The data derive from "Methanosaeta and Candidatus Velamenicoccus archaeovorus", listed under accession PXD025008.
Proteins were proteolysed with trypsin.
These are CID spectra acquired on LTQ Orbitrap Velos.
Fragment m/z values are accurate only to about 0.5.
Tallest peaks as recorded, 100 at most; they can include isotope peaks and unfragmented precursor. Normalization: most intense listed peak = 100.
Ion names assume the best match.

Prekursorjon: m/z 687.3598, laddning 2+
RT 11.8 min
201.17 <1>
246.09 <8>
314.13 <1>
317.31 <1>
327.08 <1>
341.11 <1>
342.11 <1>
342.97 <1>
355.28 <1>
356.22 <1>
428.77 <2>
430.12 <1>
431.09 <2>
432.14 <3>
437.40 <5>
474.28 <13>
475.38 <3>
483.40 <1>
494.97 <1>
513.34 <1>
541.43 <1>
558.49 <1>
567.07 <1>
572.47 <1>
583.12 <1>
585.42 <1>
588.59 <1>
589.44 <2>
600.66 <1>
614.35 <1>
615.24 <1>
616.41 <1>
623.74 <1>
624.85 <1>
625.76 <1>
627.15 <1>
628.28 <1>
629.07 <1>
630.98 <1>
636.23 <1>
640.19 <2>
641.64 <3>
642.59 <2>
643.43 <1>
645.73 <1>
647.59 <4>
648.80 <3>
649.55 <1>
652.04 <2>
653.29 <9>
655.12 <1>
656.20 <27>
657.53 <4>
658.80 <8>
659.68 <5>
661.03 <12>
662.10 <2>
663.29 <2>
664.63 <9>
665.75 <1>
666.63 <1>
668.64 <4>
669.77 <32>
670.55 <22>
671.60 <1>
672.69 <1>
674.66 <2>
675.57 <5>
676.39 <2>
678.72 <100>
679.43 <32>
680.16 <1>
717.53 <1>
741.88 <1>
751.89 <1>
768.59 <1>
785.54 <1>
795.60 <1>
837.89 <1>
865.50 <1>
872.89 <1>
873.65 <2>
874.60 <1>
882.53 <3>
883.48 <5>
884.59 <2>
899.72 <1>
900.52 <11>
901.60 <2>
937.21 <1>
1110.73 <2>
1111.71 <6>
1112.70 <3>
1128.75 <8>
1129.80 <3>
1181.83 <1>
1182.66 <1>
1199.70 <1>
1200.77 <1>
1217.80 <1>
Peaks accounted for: 678.72: prec-H2O 2+ | 474.28: y4 | 900.52: b8 | 246.09: y2 | 1128.75: b10 | 1111.71: b10-NH3 | 883.48: b8-NH3 | 437.40: y7 2+ | 657.53: b6 | 882.53: b8-H2O | 1129.80: b10 isotope | 475.38: y4 isotope | 1112.70: b10-NH3 isotope | 901.60: b8 isotope | 873.65: y7 | 884.59: b8-NH3 isotope | 874.60: y7 isotope
Leading candidate: QLGSDRKDVEAR - 0.90
Mass error: -0.6 ppm
Bonds covered: 4 of 11
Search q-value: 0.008
Neutral mass: 1372.705 Da
Stretches of unproven order: Q1-D5, K7-D8, V9-E10, A11-R12